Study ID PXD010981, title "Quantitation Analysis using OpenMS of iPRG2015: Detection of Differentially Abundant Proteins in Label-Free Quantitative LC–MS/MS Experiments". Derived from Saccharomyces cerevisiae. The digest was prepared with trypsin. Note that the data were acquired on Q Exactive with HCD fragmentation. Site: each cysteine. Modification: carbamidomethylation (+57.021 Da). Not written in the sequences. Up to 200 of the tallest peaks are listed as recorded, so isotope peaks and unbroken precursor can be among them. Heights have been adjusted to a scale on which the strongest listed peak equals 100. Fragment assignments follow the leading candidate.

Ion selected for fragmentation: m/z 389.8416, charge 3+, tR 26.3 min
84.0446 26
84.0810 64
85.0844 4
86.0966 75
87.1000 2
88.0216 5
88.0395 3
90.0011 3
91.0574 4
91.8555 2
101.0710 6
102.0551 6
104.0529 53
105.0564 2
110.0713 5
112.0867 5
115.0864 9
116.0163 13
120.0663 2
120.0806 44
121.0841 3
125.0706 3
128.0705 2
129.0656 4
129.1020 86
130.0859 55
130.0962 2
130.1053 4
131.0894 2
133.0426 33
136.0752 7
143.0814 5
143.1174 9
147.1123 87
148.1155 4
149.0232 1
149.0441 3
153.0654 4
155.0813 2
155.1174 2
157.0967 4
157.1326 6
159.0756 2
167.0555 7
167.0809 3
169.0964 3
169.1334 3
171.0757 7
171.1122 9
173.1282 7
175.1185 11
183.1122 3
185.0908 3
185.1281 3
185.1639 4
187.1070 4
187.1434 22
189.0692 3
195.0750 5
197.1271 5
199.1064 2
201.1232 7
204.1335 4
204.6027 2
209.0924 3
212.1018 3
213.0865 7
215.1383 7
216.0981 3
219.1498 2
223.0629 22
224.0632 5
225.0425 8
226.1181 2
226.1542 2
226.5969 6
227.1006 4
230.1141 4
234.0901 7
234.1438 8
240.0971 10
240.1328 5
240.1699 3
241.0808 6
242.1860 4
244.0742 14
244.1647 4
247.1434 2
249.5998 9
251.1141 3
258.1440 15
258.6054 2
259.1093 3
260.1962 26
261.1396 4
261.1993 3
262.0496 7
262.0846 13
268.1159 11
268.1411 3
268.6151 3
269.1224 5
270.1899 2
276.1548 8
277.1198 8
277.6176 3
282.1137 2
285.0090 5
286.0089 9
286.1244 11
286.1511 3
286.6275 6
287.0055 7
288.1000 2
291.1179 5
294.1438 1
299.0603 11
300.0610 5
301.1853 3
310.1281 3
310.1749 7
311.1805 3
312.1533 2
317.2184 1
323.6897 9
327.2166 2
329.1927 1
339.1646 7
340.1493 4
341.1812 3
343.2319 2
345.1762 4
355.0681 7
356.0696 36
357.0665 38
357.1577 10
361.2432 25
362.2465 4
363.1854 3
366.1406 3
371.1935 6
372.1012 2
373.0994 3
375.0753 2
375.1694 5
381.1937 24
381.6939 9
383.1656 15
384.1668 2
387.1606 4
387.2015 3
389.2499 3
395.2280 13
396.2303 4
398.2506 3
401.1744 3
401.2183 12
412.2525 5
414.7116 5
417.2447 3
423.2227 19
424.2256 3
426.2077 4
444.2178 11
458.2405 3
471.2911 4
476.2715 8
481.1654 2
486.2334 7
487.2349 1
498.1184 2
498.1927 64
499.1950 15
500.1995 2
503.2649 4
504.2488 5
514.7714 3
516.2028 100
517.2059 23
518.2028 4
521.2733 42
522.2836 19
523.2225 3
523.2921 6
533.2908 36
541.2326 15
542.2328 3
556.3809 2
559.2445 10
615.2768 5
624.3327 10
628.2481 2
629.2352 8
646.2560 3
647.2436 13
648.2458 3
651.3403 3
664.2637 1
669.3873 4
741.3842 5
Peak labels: y1 147.1123, y2 260.1962, y3 361.2432, y4 521.2733, y4 2+ 261.1396, b2 286.1511, b3 401.1744, b4 516.2028, b4 2+ 258.6054, b5 647.2436, y1-H2O 129.1020, y1-NH3 130.0859, y2-H2O 242.1860, y3-H2O 343.2319, y4-H2O 503.2649, y4-NH3 504.2488, y6-H2O 2+ 375.1694, b2-H2O 268.1411, b3-H2O 383.1656, b4-H2O 498.1927, b4-H2O 2+ 249.5998, b5-H2O 629.2352, a1 102.0551, internal-RDD 387.1606, internal-RDDM 518.2028, immonium E-H2O 84.0446, immonium K-NH3 84.0810, immonium L/I 86.0966, immonium D 88.0395, immonium M 104.0529, immonium R-NH3 112.0867, immonium C(cam) 133.0426, immonium K-NH3 isotope 85.0844, immonium L/I isotope 87.1000, immonium M isotope 105.0564, y1-H2O isotope 130.1053, y1-NH3 isotope 131.0894, y1 isotope 148.1155, y2 isotope 261.1993, y3 isotope 362.2465, b3-H2O isotope 384.1668, b4-H2O isotope 499.1950, b4-H2O 2nd isotope 500.1995, b4 isotope 517.2059, b5 isotope 648.2458
Sequence: ERDDMCTLK (99%)
PTMs: only the fixed ones
Molecular formula: C45H78N14O18S2
Calculated monoisotopic mass: 1166.5060 Da
Intensity explained: 48%
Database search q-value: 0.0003
Taxon: Saccharomyces cerevisiae
Measured neutral mass: 1166.503 Da
Residues whose order the peaks leave open: E1-R2